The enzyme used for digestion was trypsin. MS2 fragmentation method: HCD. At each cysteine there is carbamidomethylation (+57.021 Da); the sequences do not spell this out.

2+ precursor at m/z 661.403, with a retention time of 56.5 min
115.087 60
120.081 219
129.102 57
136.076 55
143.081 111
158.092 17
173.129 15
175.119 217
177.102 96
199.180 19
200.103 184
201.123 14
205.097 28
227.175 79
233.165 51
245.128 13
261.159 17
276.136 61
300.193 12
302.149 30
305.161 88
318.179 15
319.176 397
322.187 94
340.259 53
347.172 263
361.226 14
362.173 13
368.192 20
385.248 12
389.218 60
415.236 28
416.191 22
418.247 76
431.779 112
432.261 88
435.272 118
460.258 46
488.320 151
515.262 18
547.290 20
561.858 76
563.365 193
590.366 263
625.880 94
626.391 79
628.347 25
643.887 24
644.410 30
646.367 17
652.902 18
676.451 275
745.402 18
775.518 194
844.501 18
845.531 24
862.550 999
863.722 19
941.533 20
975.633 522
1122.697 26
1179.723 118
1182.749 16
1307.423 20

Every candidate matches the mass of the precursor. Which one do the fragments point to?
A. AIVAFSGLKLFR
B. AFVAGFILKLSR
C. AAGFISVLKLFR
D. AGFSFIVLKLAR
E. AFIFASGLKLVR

Candidate C. The number of matched b and y ions is 7 for A, 4 for B, 20 for C, 3 for D and 2 for E.

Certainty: 99%
Interpreted peaks: a(2) at 115.087, imm F at 120.081, b(2) at 143.081, y(1)-NH3 at 158.092, internal IS-CO at 173.129, y(1) at 175.119, internal GF-CO at 177.102, b(3) at 200.103, internal IS at 201.123, internal GF at 205.097, internal FI-CO at 233.165, internal FI at 261.159, internal AGF at 276.136, internal ISV at 300.193, y(2)-NH3 at 305.161, internal GFI at 318.179, a(4) at 319.176, y(2) at 322.187, b(4) at 347.172, internal AGFI at 389.218, y(3)-NH3 at 418.247, y(7)^2 at 431.779, a(5) at 432.261, y(3) at 435.272, b(5) at 460.258, y(8)^2 at 488.320, b(6) at 547.290, y(9)^2 at 561.858, y(4) at 563.365, y(10)^2 at 590.366, y(11)^2 at 625.880, b(7)-H2O at 628.347, y(5) at 676.451, y(6) at 775.518, y(7)-NH3 at 845.531, y(7) at 862.550, y(8) at 975.633, y(9) at 1122.697, y(10) at 1179.723